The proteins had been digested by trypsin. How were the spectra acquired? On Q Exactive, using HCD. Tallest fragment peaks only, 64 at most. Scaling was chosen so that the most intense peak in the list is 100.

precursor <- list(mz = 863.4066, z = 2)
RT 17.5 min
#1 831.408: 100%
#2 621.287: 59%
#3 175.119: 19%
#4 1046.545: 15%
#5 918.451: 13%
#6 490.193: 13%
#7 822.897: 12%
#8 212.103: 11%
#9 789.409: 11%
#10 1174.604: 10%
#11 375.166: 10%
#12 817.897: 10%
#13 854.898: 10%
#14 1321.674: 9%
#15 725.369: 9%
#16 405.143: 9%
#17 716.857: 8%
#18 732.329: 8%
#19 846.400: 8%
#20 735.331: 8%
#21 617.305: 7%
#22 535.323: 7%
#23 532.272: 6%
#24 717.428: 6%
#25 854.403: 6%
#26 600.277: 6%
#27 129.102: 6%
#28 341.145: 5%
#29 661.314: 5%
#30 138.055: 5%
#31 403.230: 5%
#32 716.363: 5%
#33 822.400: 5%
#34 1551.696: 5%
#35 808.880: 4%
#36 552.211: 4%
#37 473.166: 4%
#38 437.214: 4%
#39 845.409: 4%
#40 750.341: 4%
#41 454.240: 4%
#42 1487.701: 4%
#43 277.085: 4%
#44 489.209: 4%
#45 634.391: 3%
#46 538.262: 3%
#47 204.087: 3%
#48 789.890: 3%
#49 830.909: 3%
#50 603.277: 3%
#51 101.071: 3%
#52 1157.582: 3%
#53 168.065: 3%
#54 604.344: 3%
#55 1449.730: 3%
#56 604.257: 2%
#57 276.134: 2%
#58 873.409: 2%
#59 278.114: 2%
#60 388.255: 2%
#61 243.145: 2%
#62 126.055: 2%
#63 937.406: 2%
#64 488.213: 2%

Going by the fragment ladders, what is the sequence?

The precursor m/z of 863.4066 at charge 2+ translates to a neutral mass of 1724.799 Da.

y ions, from the C-terminus, starting at water plus a proton (19.018):
y1 175.119: +156.101 = R
y3 403.230: +228.111 = possibly D + L/I, or E + V, or M + P (order not shown)
y4 532.272: +129.042 = E
y5 661.314: +129.042 = E
y6 789.409: +128.095 = K
y7 918.451: +129.042 = E
y8 1046.545: +128.094 = K
y9 1174.604: +128.059 = Q
y10 1321.674: +147.070 = F
y11 1449.730: +128.056 = Q
From the last y ion up to MH+: 276.08 = possibly E + M(+15.99) (order not shown)

In the b series, reading runs from the N-terminus and begins at a proton (1.007):
b2 277.085: +276.078 = possibly E + M(+15.99) (order not shown)
b3 405.143: +128.058 = Q
b4 552.211: +147.068 = F
b 937.406: +385.195 = an unread stretch
b 1551.696: +614.290 = an unread stretch
(MH+ - H2O) less the final b ion: 156.10 = R

That gives (276.078 Da)QFQKEKEE(228.111 Da)R; these steps do not settle the rest.

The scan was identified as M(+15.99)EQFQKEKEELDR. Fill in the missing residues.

276.078 Da is M(+15.99)E, whose residues add up to 276.078.
228.111 Da is LD, whose residues add up to 228.111.
The whole peptide comes to 1724.804 Da, against 1724.799 measured.

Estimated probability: 99%
Ion assignments:
Q immonium	101.071
y1	175.119
b2	277.085
b3-64	341.145
y3	403.230
b3	405.143
b4-64	488.213
y4	532.272
b4	552.211
y5	661.314
y11-18^2	716.363
y11-17^2	716.857
y11^2	725.369
y6	789.409
y12^2	789.890
p-64^2	831.408
p-18^2	854.403
p-17^2	854.898
b7-64	873.409
y7	918.451
b7	937.406
y8	1046.545
y9-17	1157.582
y9	1174.604
y10	1321.674
y11	1449.730
b12-64	1487.701
b12	1551.696